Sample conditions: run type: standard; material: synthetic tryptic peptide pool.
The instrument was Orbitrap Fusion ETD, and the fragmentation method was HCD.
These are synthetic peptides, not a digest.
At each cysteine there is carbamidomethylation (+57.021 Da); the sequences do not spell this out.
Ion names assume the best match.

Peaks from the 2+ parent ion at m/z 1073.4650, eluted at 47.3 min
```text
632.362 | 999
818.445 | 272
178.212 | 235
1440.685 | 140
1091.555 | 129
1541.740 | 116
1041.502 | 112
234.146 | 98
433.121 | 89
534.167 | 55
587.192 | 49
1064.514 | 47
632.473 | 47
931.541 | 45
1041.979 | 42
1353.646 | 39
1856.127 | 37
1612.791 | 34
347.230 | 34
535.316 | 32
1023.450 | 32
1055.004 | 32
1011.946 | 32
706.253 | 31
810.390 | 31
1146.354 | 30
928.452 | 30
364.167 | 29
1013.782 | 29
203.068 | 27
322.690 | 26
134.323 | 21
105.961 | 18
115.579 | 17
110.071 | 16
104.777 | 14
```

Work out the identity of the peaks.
[(632.36, "y6"), (818.45, "y7"), (1440.69, "y12"), (1091.56, "y9"), (1541.74, "y13"), (234.15, "y2"), (433.12, "b4"), (534.17, "b5"), (587.19, "b6-H2O"), (931.54, "y8"), (1353.65, "y11"), (1612.79, "y14"), (347.23, "y3"), (535.32, "y5"), (706.25, "b7"), (203.07, "b2")]

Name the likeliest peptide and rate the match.
SDDDTATSDFCLWPSTLSK
Match confidence: very high, 99%

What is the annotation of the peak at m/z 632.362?
m/z: 632.362 | Ion: y6 | Description: the last 6 residues (PSTLSK), charge 1+

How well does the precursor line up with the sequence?
The m/z calculates to 1073.4677, so the error is -2.5 ppm.